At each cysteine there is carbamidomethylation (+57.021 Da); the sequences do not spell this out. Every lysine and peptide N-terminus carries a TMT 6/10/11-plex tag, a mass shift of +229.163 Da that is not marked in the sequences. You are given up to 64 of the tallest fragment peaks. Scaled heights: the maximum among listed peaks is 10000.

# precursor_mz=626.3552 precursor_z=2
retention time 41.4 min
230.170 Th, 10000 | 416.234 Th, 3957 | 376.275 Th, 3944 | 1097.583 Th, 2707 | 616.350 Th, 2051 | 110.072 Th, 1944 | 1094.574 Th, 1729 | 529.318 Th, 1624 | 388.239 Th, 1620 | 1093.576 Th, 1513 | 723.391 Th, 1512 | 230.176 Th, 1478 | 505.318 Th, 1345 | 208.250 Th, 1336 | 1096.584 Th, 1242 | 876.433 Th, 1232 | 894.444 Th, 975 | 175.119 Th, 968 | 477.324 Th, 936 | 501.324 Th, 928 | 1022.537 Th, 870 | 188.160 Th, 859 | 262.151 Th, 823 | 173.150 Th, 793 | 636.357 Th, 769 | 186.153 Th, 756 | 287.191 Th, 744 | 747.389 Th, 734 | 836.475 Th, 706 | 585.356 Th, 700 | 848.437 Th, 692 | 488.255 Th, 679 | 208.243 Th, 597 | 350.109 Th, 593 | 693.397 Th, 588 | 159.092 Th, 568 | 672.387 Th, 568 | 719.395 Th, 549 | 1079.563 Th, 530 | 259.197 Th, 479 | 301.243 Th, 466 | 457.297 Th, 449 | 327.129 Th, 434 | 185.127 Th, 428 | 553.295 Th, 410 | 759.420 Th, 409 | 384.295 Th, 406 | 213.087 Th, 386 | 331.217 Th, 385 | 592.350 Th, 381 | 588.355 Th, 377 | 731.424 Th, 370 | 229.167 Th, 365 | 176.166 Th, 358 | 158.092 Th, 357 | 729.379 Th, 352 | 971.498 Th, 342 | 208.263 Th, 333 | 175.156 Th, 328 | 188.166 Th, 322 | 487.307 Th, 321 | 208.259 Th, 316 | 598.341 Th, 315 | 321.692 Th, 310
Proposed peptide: GEISMEK
Estimated probability: 0.99
Mods: only the fixed ones
Theoretical neutral mass: 1250.6946 Da
Mass error: +1.0 ppm
Explained intensity: 52%
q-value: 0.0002
Source protein: Microfibrillar-associated protein 1 (MFAP1, P55081)
Stretches of unproven order: none
Marked peaks: 230.17 -> intact tag | 259.20 -> a1 | 287.19 -> b1 | 376.28 -> y1 | 388.24 -> a2 | 416.23 -> b2 | 487.31 -> y2-H2O | 501.32 -> a3 | 505.32 -> y2 | 529.32 -> b3 | 588.36 -> a4 | 598.34 -> b4-H2O | 616.35 -> b4 | 636.36 -> y3 | 719.40 -> a5 | 723.39 -> y4 | 729.38 -> b5-H2O | 747.39 -> b5 | 836.48 -> y5 | 848.44 -> a6 | 876.43 -> b6

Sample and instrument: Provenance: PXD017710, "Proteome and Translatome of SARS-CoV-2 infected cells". Organism(s): Homo sapiens. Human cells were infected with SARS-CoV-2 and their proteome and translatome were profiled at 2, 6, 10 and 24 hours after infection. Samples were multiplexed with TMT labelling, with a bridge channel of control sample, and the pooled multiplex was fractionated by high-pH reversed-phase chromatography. Recorded for this sample: run type: fraction series; material: cells; fraction: 3. The digest was prepared with trypsin. Instrument = Q Exactive HF; fragmentation = HCD.